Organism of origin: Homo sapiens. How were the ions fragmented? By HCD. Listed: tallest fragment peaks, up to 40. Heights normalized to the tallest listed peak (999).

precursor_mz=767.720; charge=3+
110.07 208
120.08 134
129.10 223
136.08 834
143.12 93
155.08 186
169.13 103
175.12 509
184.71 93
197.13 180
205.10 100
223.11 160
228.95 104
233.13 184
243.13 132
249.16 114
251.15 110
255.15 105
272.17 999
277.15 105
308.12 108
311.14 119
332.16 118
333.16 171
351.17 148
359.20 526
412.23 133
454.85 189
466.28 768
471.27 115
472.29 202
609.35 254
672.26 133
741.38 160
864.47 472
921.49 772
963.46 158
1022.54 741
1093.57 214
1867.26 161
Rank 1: AGSYLEAQAGPYATGPASHISPR (0.90)
Cleavages seen: 10 of 22
Protein: Calcium/calmodulin-dependent protein kinase kinase 1 (CAMKK1, Q8N5S9)
Position in protein: 80-102
Species: Homo sapiens
Precursor neutral mass: 2300.138 Da
Identified fragments:
immonium H: 110.07
immonium Y: 136.08
int(GP): 155.08
y1: 175.12
int(LE): 243.13
int(YL-28): 249.16
int(HI): 251.15
y2-17: 255.15
y2: 272.17
int(YL): 277.15
int(GSY): 308.12
int(PYA): 332.16
y3: 359.20
y4: 472.29
y5: 609.35
y15^2: 741.38
y8: 864.47
y9: 921.49
b20-17^2: 963.46
y10: 1022.54
y11: 1093.57